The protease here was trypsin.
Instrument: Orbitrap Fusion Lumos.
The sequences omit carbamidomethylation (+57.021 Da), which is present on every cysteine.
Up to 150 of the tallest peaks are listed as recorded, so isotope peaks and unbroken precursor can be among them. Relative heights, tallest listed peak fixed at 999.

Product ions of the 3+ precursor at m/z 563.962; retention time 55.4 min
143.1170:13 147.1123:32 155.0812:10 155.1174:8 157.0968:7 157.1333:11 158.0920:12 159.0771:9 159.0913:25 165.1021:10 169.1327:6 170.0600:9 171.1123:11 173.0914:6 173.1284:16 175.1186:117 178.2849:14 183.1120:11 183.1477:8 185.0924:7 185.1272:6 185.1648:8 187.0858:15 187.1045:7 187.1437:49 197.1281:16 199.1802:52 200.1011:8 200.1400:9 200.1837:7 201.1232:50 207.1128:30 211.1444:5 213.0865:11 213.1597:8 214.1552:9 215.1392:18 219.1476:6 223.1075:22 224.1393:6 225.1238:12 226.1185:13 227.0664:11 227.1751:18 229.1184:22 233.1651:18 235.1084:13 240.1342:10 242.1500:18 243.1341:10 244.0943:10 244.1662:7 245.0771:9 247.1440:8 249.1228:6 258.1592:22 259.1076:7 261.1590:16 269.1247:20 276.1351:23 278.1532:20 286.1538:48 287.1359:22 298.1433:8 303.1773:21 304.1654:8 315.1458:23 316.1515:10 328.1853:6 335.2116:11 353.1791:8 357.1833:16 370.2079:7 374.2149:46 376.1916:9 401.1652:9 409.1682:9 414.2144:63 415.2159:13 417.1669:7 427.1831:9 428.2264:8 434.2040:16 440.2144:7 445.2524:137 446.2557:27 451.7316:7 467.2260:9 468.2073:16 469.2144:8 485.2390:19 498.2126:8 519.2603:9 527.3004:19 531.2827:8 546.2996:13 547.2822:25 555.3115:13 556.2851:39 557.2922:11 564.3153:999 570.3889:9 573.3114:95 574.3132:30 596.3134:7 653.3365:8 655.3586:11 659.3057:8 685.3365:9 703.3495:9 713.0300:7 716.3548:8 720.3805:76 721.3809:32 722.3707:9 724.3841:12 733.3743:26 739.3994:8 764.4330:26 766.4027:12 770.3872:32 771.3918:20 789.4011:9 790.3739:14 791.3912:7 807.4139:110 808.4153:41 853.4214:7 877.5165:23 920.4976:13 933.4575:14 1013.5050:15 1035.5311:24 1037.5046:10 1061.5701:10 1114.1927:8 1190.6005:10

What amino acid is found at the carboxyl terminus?
Arginine [R].

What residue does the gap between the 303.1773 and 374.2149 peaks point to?
Gap: 71.0376 | Match: alanine (A) | Residue mass: 71.0371

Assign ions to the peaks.
175.1186 -> y1 +R; 303.1773 -> y2 +Q; 374.2149 -> y3 +A; 445.2524 -> y4 +A; 573.3114 -> y5 +Q; 720.3805 -> y6 +F; 807.4139 -> y7 +S; 920.4976 -> y8 +L; 1035.5311 -> y9 +D; 286.1538 -> b2 +VW; 414.2144 -> b3 +Q; 527.3004 -> b4 +L; 655.3586 -> b5 +Q; 770.3872 -> b6 +D; 158.0920 -> y1-NH3; 428.2264 -> y4-NH3; 556.2851 -> y5-NH3; 703.3495 -> y6-NH3; 789.4011 -> y7-H2O; 258.1592 -> a2; 173.1284 -> internal LS-CO; 183.1120 -> internal LS-H2O; 201.1232 -> internal LS; 207.1128 -> internal SF-CO; 214.1552 -> internal QL-CO; 229.1184 -> internal DL; 235.1084 -> internal SF; 242.1500 -> internal QL; 244.0943 -> internal QD; 276.1351 -> internal FQ; 315.1458 -> internal WQ; 316.1515 -> internal DLS; 370.2079 -> internal QLQ; 434.2040 -> internal SFQA; 485.2390 -> internal QLQD; 159.0913 -> Imm-W; 415.2159 -> b3 isotope; 446.2557 -> y4 isotope; 557.2922 -> y5-NH3 isotope; 574.3132 -> y5 isotope; 721.3809 -> y6 isotope; 771.3918 -> b6 isotope; 808.4153 -> y7 isotope

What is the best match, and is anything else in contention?
VWQLQDLSFQAAQR
Assignment confidence: very strong

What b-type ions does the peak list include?
b2, b3, b4, b5 and b6.

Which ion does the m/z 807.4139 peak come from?
That peak, m/z 807.4139, is y7: the last 7 residues (SFQAAQR), charge 1+.

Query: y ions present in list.
y1, y2, y3, y4, y5, y6, y7, y8 and y9.

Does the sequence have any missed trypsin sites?
Zero.